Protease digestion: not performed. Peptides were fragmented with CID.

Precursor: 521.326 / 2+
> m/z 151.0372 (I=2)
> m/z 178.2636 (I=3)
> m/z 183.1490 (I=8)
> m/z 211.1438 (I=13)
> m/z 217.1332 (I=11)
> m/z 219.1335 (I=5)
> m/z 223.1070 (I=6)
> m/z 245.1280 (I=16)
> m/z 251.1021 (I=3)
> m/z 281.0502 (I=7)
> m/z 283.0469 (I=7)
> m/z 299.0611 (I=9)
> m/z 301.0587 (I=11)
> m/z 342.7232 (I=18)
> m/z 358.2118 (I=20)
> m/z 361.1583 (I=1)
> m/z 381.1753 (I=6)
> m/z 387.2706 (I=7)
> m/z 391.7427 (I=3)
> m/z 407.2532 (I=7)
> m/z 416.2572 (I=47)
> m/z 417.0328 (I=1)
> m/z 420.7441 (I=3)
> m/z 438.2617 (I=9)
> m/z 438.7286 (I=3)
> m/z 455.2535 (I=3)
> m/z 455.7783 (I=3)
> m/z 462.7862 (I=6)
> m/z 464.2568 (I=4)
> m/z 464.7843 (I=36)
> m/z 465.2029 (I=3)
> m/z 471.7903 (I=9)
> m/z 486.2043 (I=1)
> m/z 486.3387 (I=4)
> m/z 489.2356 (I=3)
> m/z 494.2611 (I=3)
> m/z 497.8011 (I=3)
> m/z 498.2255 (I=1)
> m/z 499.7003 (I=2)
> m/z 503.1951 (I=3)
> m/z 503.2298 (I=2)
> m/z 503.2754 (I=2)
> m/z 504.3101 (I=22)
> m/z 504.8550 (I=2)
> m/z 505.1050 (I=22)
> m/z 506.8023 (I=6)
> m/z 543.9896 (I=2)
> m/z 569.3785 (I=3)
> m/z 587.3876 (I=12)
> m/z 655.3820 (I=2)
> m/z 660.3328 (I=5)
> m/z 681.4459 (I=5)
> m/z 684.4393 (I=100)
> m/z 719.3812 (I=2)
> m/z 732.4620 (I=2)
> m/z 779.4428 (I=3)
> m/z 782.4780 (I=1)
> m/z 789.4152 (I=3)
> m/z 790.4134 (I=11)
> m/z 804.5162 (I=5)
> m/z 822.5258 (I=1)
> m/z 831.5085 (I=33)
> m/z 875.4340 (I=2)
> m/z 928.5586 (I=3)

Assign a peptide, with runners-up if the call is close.
LPFPTVLRV, 99%

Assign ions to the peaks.
183.1490 -> a2; 211.1438 -> b2; 217.1332 -> internal-PF-CO; 245.1280 -> internal-PF; 342.7232 -> y6^2; 358.2118 -> b3; 387.2706 -> y3; 407.2532 -> y7-H2O^2; 416.2572 -> y7^2; 455.7783 -> y8-H2O^2; 462.7862 -> b8^2; 464.7843 -> y8^2; 486.3387 -> y4; 569.3785 -> y5-H2O; 587.3876 -> y5; 655.3820 -> b6; 684.4393 -> y6; 831.5085 -> y7; 928.5586 -> y8

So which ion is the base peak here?
mz=684.4393; ion=y6; description=the last 6 residues (PTVLRV), charge 1+

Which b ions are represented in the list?
b2, b3, b6 and b8.